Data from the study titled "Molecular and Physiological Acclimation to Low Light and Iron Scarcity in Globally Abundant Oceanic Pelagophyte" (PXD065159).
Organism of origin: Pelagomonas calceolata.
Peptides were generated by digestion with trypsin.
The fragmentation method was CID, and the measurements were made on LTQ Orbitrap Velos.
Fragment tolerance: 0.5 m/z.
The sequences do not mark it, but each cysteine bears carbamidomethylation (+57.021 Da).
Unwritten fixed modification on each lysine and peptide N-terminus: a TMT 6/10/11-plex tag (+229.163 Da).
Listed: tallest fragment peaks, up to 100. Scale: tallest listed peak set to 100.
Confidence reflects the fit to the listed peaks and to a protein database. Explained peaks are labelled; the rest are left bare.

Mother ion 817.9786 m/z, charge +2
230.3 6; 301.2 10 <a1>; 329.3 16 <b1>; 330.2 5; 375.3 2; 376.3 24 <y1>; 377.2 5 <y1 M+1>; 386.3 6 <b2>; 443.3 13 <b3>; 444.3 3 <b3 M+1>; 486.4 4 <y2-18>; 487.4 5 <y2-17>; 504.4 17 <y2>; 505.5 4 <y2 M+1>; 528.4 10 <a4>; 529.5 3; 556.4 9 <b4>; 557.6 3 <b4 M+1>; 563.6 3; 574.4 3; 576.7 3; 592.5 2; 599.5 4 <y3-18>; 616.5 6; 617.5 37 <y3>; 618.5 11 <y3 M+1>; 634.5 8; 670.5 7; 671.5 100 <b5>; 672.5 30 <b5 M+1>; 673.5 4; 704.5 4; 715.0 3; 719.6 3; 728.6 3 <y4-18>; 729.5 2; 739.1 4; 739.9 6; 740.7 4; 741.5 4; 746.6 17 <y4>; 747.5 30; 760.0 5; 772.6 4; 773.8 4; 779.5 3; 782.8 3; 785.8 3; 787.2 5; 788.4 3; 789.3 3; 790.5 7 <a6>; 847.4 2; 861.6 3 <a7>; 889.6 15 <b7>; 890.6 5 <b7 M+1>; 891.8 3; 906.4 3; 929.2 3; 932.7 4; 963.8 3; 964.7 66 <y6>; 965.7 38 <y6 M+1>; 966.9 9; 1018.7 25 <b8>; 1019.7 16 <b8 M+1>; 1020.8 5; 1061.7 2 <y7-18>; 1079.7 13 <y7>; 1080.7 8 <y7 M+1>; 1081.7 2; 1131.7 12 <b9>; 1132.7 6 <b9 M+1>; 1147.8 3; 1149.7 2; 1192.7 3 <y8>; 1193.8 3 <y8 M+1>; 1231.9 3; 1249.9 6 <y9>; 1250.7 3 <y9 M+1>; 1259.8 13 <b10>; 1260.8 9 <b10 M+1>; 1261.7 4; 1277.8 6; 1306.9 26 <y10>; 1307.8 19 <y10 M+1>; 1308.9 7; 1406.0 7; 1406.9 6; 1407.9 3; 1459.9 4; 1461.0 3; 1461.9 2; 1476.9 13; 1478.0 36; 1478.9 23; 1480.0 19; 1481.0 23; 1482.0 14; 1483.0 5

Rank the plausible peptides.
  VGGLDFAELQK 99%